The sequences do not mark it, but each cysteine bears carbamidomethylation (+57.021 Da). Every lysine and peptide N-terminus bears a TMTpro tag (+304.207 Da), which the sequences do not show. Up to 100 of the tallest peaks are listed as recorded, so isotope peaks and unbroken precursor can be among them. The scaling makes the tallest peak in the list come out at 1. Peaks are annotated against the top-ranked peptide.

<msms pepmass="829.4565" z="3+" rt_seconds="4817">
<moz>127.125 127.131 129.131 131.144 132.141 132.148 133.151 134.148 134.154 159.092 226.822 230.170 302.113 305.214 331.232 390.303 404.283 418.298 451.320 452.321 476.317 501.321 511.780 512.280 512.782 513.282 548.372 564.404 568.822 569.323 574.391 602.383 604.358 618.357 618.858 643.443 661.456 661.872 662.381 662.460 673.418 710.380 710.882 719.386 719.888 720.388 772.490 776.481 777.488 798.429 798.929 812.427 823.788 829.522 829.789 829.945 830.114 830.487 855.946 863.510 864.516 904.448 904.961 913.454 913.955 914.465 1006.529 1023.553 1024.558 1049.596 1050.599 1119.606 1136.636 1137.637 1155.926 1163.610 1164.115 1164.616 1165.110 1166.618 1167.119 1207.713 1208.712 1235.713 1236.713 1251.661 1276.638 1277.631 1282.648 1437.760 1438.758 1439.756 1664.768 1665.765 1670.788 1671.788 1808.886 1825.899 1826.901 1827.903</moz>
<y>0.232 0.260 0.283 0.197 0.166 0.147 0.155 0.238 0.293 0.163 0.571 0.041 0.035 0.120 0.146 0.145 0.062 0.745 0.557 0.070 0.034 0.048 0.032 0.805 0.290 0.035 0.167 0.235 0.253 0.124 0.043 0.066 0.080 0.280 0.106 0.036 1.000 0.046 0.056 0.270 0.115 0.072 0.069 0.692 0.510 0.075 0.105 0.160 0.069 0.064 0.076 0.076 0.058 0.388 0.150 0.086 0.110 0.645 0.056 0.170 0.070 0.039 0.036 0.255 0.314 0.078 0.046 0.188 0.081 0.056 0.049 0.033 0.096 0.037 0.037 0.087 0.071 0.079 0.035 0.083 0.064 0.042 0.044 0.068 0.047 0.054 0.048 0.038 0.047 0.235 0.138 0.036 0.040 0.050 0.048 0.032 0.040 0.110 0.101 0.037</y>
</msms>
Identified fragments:
451.320	y1+ +K
564.404	y2+ +L
661.456	y3+ +P
331.232	y3++
776.481	y4+ +D
863.510	y5+ +S
1049.596	y6+ +W
1251.661	y8+ +SD
1023.553	b6+
512.280	b6++
1136.636	b7+ +L
568.822	b7++
1235.713	b8+ +V
618.357	b8++
661.872	b9++ +S
1437.760	b10+ +D
719.386	b10++
812.427	b11++ +W
855.946	b12++ +S
1825.899	b13+ +D
913.454	b13++
643.443	y3-H2O+
1006.529	b6-NH3+
1119.606	b7-NH3+
710.380	b10-H2O++
1808.886	b13-NH3+
904.448	b13-H2O++
1207.713	a8+
302.113	int DW
159.092	imm W
305.214	whole tag
127.125	tag reporter
127.131	tag reporter
129.131	tag reporter
131.144	tag reporter
132.141	tag reporter
132.148	tag reporter
133.151	tag reporter
134.148	tag reporter
134.154	tag reporter
452.321	y1+ isotope
512.782	b6++ isotope
513.282	b6++ 2nd isotope
569.323	b7++ isotope
618.858	b8++ isotope
662.460	y3+ isotope
710.882	b10-H2O++ isotope
719.888	b10++ isotope
720.388	b10++ 2nd isotope
777.488	y4+ isotope
864.516	y5+ isotope
913.955	b13++ isotope
1024.558	b6+ isotope
1050.599	y6+ isotope
1137.637	b7+ isotope
1208.712	a8+ isotope
1236.713	b8+ isotope
1438.758	b10+ isotope
1439.756	b10+ 2nd isotope
1826.901	b13+ isotope
1827.903	b13+ 2nd isotope
Top hit: RLYGNDLVSDWSDPLK
How sure: almost certain, 99%
Modified residues: only the fixed ones | Formula: C100[13C]14H178N24[15N]4O33 | Theoretical neutral mass: 2485.3462 Da | Precursor mass error: +0.6 ppm | Share of listed intensity explained: 69% | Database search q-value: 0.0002 | Protein match: FecR protein domain-containing protein (Bd3031, Q6MIW4) | Precursor neutral mass: 2485.348 Da | Residues the ladder does not order: R1-D6

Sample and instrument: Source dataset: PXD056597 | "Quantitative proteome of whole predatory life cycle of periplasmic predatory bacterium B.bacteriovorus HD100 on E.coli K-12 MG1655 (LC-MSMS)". The sample analysed here came from Bdellovibrio bacteriovorus HD100. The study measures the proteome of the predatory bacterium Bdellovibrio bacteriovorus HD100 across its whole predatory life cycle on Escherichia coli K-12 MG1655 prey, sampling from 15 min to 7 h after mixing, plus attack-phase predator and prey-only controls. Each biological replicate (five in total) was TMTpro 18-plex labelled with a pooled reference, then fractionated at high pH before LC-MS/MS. Sample details: strain: HD100 and K-12 MG1655; material: cell pellet; genotype: wild type; medium: Ca/HEPES buffer. Cleaved with trypsin. The peptides were measured on Orbitrap Fusion Lumos.